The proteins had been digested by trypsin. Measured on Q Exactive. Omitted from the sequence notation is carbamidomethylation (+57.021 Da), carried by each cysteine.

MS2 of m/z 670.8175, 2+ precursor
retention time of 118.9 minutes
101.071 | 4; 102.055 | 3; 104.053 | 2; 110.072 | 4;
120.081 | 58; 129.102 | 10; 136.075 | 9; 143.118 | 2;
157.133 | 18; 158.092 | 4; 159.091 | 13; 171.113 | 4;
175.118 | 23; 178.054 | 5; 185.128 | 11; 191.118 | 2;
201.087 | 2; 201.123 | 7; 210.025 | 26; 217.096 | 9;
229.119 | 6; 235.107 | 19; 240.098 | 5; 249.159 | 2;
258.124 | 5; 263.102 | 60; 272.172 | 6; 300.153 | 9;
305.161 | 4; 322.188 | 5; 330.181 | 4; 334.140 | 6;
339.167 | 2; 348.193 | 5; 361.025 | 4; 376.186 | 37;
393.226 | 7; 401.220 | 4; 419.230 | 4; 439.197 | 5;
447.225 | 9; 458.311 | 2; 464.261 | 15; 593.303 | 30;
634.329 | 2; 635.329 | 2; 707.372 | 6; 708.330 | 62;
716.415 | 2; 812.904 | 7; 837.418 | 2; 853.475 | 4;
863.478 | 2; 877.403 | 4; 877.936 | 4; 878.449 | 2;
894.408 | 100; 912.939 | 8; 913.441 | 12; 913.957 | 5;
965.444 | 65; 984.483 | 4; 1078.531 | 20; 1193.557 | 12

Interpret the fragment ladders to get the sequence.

Precursor neutral mass is 1339.620 Da (m/z 670.8175, charge state 2+).

y ladder (C-terminus first), start = water + proton (19.018):
y1 175.118: +156.100 = R
y2 322.188: +147.070 = F
y3 393.226: +71.038 = A
y4 464.261: +71.035 = A
y5 593.303: +129.042 = E
y6 708.330: +115.027 = D
y7 894.408: +186.078 = W
y8 965.444: +71.036 = A
y9 1078.531: +113.087 = L/I
y10 1193.557: +115.026 = D
Step from the final y ion to the whole peptide (MH+): 147.07 = F

b ladder, starting at 1.007 for a proton, read from the N-terminus:
b2 263.102: +262.095 = maybe D + F, or M + M; order not shown
b3 376.186: +113.084 = L/I
b4 447.225: +71.039 = A

Answer: the peptide is FDLAWDEAAFR, with calculated mass 1339.620 Da. The ladders do not distinguish L from I.

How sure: 0.99
Fragment ions: 175.118 = y1+, 322.188 = y2+, 393.226 = y3+, 464.261 = y4+, 593.303 = y5+, 708.330 = y6+, 894.408 = y7+, 965.444 = y8+, 1078.531 = y9+, 1193.557 = y10+, 263.102 = b2+, 376.186 = b3+, 447.225 = b4+, 158.092 = y1-NH3+, 305.161 = y2-NH3+, 439.197 = y7-NH3++, 235.107 = a2+, 348.193 = a3+, 419.230 = a4+, 157.133 = int(LA-CO), 185.128 = int(LA), 201.087 = int(EA), 201.123 = int(DL-CO), 229.119 = int(DL), 258.124 = int(AW), 300.153 = int(DLA), 102.055 = imm(E), 120.081 = imm(F), 159.091 = imm(W)